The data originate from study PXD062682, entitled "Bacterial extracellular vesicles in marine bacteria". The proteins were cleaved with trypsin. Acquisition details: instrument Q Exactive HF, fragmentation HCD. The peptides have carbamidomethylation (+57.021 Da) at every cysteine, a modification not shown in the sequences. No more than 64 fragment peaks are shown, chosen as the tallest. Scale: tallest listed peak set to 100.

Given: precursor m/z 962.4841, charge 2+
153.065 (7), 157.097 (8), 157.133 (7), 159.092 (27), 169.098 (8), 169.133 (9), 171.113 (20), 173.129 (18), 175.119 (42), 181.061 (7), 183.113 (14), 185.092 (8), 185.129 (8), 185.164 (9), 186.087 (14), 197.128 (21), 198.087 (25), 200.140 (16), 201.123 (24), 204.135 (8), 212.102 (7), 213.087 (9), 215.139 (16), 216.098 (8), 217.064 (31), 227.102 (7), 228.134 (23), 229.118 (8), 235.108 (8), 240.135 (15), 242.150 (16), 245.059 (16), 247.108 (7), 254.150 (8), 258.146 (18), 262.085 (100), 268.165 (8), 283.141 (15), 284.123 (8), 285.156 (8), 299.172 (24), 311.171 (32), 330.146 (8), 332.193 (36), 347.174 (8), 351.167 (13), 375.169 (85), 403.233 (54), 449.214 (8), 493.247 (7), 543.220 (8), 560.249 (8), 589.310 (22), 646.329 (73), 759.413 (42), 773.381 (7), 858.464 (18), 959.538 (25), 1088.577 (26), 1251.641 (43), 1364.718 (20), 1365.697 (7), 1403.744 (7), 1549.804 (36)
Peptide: M[Oxidation]NIGQIYETVLGWAGQK (firm)
Error: -1.2 ppm
Intensity explained: 70%
Bond coverage: 11 of 16
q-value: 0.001
Precursor neutral mass: 1922.954 Da
Fragment ions: 159.092 [immonium W], 171.113 [int(IG)], 173.129 [int(TV-CO)], 183.113 [int(TV-H2O)], 186.087 [int(GQ)], 198.087 [b2-CH4SO], 200.140 [int(NI-CO)], 201.123 [int(TV)], 228.134 [int(NI)], 242.150 [int(QI)], 245.059 [b2-NH3], 258.146 [y2-NH3], 262.085 [b2], 285.156 [int(NIG)], 299.172 [int(IGQ)], 311.171 [b3-CH4SO], 332.193 [y3], 347.174 [a3], 375.169 [b3], 403.233 [y4], 543.220 [b5-NH3], 560.249 [b5], 589.310 [y5], 646.329 [y6], 759.413 [y7], 959.538 [y9], 1088.577 [y10], 1251.641 [y11], 1364.718 [y12], 1549.804 [y14]